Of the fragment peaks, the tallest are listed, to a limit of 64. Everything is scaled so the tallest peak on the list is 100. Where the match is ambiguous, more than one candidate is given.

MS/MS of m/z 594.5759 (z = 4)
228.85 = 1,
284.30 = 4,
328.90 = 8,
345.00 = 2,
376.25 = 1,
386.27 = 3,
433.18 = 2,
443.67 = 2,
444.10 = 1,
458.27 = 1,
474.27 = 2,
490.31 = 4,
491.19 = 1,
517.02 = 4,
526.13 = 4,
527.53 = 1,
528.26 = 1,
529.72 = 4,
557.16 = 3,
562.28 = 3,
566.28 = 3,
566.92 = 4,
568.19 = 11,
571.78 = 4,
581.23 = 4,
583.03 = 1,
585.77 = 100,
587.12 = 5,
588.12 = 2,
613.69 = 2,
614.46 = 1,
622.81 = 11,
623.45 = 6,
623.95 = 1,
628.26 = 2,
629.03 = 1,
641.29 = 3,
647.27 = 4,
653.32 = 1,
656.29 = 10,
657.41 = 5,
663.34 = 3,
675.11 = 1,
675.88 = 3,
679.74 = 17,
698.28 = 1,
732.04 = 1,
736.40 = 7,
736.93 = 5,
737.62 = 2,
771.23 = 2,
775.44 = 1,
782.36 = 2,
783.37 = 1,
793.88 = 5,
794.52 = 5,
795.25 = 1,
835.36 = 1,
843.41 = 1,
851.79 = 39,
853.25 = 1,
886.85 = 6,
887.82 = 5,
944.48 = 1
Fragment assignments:
679.74: b10^2+
736.40: b11^2+
793.88: b12^2+
851.79: b13^2+
656.29: y6-H2O
622.81: y11^2+ or b9^2+
Rank 1: (+229.16)-NIPVELHVLLNDDAETPTR - 99%
Molecular formula: C101[13C]4H172N27[15N]O34
Calculated monoisotopic mass: 2374.2695 Da
Precursor error: +2.1 ppm
Protein match: Glutaredoxin 2 (grxB, P0AC61)
Position in protein: 23-41
Measured neutral mass: 2374.274 Da
Stretches of unproven order: N1-L10, A14-R19

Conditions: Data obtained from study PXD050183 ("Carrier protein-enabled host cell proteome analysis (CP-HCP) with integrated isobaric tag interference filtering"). This one is from Escherichia coli. Conditions of this sample: strain: DH5-alpha; material: cell lysate digest; medium: LB broth. Protease used: trypsin. The mass spectrometer used was Orbitrap Fusion, with CID as the fragmentation method. The fragment scans are low resolution (about ±0.5 m/z).